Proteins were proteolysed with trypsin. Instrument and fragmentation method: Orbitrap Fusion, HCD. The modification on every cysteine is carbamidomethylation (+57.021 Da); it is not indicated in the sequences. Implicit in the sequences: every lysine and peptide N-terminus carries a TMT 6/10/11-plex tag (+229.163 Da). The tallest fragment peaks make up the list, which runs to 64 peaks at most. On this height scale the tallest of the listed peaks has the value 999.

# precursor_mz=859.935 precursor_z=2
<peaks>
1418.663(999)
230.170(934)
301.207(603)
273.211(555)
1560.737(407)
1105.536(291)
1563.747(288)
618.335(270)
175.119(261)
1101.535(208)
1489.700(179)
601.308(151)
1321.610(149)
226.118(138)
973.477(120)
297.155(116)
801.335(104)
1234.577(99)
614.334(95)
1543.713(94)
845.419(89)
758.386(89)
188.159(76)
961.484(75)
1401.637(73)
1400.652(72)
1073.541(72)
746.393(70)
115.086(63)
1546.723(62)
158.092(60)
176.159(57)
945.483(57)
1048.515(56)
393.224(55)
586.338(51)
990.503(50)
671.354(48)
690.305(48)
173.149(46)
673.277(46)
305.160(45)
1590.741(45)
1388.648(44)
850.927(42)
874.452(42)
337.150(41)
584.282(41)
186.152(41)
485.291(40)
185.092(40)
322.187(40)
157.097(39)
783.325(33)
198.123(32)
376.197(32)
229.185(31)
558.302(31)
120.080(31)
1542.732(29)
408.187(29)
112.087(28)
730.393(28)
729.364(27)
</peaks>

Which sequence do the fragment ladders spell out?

Precursor (2+) at m/z 859.935: neutral mass 1717.855 Da.

y-ion ladder, read starting at the C-terminus, from H2O plus a proton (19.018):
y1 175.119: +156.101 = R
y2 322.187: +147.068 = F
y3 393.224: +71.037 = A
y5 618.335: +225.111 = a mass that would fit P + Q
y6 746.393: +128.058 = Q
y7 874.452: +128.059 = Q
y8 961.484: +87.032 = S
y9 1048.515: +87.031 = S
y10 1105.536: +57.021 = G
y11 1234.577: +129.041 = E
y12 1321.610: +87.033 = S
y13 1418.663: +97.053 = P
Mass difference, last y ion to MH+: 300.20 = A with the terminal +229.16

From a start of one proton (1.007), the b ions read from the N-terminal end:
b1 301.207: +300.200 = A with the terminal +229.16
b3 485.291: +184.084 = a mass that would fit P + S
b4 614.334: +129.043 = E
b5 671.354: +57.020 = G
b6 758.386: +87.032 = S
b7 845.419: +87.033 = S
b8 973.477: +128.058 = Q
b9 1101.535: +128.058 = Q

These singly charged ions give only part of the sequence: APSEGSSQQ[225.111]AFR.

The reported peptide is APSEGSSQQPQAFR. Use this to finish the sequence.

PQ weighs 225.111, for the gap of 225.111.
Total: 1717.859 Da calculated, 1717.855 Da from the precursor.

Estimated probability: 0.99
Fragment annotation: 112.09 = R-NH3 immonium, 120.08 = F immonium, 157.10 = PS-CO internal, 158.09 = y1-NH3, 175.12 = y1, 185.09 = PS internal, 198.12 = QP-CO internal, 226.12 = QP internal, 230.17 = intact tag, 273.21 = a1, 297.16 = PQA internal, 301.21 = b1, 305.16 = y2-NH3, 322.19 = y2, 376.20 = y3-NH3, 393.22 = y3, 485.29 = b3, 586.34 = a4, 601.31 = y5-NH3, 614.33 = b4, 618.34 = y5, 671.35 = b5, 729.36 = y6-NH3, 730.39 = a6, 746.39 = y6, 758.39 = b6, 845.42 = b7, 850.93 = precursor-H2O^2, 874.45 = y7, 945.48 = a8, 961.48 = y8, 973.48 = b8, 1048.52 = y9, 1073.54 = a9, 1101.54 = b9, 1105.54 = y10, 1234.58 = y11, 1321.61 = y12, 1400.65 = y13-H2O, 1401.64 = y13-NH3, 1418.66 = y13